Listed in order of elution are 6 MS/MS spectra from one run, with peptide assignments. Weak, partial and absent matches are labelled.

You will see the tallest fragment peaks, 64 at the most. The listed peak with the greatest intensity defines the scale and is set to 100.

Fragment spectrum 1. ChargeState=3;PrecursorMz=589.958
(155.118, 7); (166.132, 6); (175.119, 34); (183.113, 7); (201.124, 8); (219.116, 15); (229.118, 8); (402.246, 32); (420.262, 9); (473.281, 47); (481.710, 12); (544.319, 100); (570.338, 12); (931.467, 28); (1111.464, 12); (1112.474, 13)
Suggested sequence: IDEEQHSSNALAAGGLR [0.90]
Chemical formula: C72H118N24O28
Calculated monoisotopic mass: 1766.8547 Da
Backbone bonds with an ion: 6 of 16
Order not shown by the fragments: I1-D2, E3-A10, G14-L16
Matched peaks:
(155.118, 7) ?; (166.132, 6) ?; (175.119, 34) y1; (183.113, 7) ?; (201.124, 8) a2; (219.116, 15) ?; (229.118, 8) b2; (402.246, 32) y4; (420.262, 9) ?; (473.281, 47) y5; (481.710, 12) ?; (544.319, 100) y6; (570.338, 12) ?; (931.467, 28) ?; (1111.464, 12) b10; (1112.474, 13) b10 13C

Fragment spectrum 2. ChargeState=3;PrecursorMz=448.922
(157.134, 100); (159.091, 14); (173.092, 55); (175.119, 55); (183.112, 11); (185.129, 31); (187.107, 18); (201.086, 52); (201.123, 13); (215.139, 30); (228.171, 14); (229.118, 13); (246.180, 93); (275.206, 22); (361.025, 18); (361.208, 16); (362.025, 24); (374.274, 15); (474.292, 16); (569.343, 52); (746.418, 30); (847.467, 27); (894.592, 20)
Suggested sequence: ALAELTGWEVKK [0.90]
Chemical formula: C62H101N15O18
Calculated monoisotopic mass: 1343.7449 Da
Backbone bonds with an ion: 5 of 11
Order not shown by the fragments: A1-L2, A3-L5, G7-E9
Matched peaks:
(157.134, 100) a2; (159.091, 14) imm. W; (173.092, 55) ?; (175.119, 55) ?; (183.112, 11) ?; (185.129, 31) b2; (187.107, 18) ?; (201.086, 52) ?; (201.123, 13) ?; (215.139, 30) ?; (228.171, 14) a3; (229.118, 13) ?; (246.180, 93) ?; (275.206, 22) y2; (361.025, 18) ?; (361.208, 16) ?; (362.025, 24) ?; (374.274, 15) y3; (474.292, 16) ?; (569.343, 52) ?; (746.418, 30) y6; (847.467, 27) y7; (894.592, 20) ?

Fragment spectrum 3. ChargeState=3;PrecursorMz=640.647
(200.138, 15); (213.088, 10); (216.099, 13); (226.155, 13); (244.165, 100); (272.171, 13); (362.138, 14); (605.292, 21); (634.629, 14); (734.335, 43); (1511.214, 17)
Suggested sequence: QTDELTGLTNIEVM(+15.99)DPK [0.60]
Matched peaks:
(200.138, 15) ?; (213.088, 10) b2-NH3; (216.099, 13) int TN; (226.155, 13) y2-H2O; (244.165, 100) y2; (272.171, 13) ?; (362.138, 14) int VM(+15.99)D; (605.292, 21) y5; (634.629, 14) ?; (734.335, 43) y6; (1511.214, 17) ?

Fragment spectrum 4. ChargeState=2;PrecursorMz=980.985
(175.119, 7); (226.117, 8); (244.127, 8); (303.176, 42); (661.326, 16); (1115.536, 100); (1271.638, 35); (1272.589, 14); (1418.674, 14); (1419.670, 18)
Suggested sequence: ATAAEVFGVPLEDVSGDQR [0.90]
Chemical formula: C84H133N23O31
Calculated monoisotopic mass: 1959.9538 Da
Backbone bonds with an ion: 7 of 18
Order not shown by the fragments: A1-A3, A4-V6, G8-V9, P10-D13, V14-D17
Matched peaks:
(175.119, 7) y1; (226.117, 8) b3-H2O; (244.127, 8) b3; (303.176, 42) y2; (661.326, 16) y6; (1115.536, 100) y10; (1271.638, 35) y12; (1272.589, 14) ?; (1418.674, 14) y13; (1419.670, 18) y13 13C

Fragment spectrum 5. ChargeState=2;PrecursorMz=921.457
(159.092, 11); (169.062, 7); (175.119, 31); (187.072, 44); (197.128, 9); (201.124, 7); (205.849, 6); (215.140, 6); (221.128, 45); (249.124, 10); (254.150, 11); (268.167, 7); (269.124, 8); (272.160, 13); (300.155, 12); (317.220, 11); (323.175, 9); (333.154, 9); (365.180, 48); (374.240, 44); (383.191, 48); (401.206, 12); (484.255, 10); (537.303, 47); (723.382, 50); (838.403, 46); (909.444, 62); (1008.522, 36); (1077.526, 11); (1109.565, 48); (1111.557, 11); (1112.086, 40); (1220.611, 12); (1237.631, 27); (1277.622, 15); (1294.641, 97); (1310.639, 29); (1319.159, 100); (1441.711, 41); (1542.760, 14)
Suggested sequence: EGITFGQTVADWYGGLK [0.99]
Chemical formula: C85H124N20O26
Calculated monoisotopic mass: 1840.8996 Da
Backbone bonds with an ion: 13 of 16
Order not shown by the fragments: E1-G2, G15-K17
Matched peaks:
(159.092, 11) imm. W; (169.062, 7) b2-H2O; (175.119, 31) ?; (187.072, 44) b2; (197.128, 9) int IT-H2O; (201.124, 7) int TV; (205.849, 6) ?; (215.140, 6) int IT; (221.128, 45) int TF-CO; (249.124, 10) int TF; (254.150, 11) ?; (268.167, 7) ?; (269.124, 8) ?; (272.160, 13) a3; (300.155, 12) b3; (317.220, 11) y3; (323.175, 9) ?; (333.154, 9) int FGQ; (365.180, 48) ?; (374.240, 44) y4; (383.191, 48) b4-H2O; (401.206, 12) b4; (484.255, 10) ?; (537.303, 47) y5; (723.382, 50) y6; (838.403, 46) y7; (909.444, 62) y8; (1008.522, 36) y9; (1077.526, 11) ?; (1109.565, 48) y10; (1111.557, 11) ?; (1112.086, 40) ?; (1220.611, 12) ?; (1237.631, 27) y11; (1277.622, 15) y12-NH3; (1294.641, 97) y12; (1310.639, 29) ?; (1319.159, 100) ?; (1441.711, 41) y13; (1542.760, 14) y14

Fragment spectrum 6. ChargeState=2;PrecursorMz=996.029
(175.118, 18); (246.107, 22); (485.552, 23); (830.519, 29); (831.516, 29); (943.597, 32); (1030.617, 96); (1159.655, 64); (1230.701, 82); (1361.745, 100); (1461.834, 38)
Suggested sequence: TGSLGDVMAESITAALTVVR [0.90]
Chemical formula: C84H147N23O30S
Calculated monoisotopic mass: 1990.0405 Da
Backbone bonds with an ion: 8 of 19
Order not shown by the fragments: T1-S3, L4-V7, T13-V19
Matched peaks:
(175.118, 18) y1; (246.107, 22) b3; (485.552, 23) ?; (830.519, 29) y8; (831.516, 29) y8 13C; (943.597, 32) y9; (1030.617, 96) y10; (1159.655, 64) y11; (1230.701, 82) y12; (1361.745, 100) y13; (1461.834, 38) ?

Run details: The biological material was derived from Pseudomonas aeruginosa PAO1. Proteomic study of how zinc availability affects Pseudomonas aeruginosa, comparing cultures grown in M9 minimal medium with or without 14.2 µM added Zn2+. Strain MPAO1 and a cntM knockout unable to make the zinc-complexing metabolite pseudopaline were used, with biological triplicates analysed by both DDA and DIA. Recorded for this sample: material: cells; medium: M9 minimal medium; time: 16 h (mid-log phase). Digest: trypsin. Spectra were acquired on Q Exactive.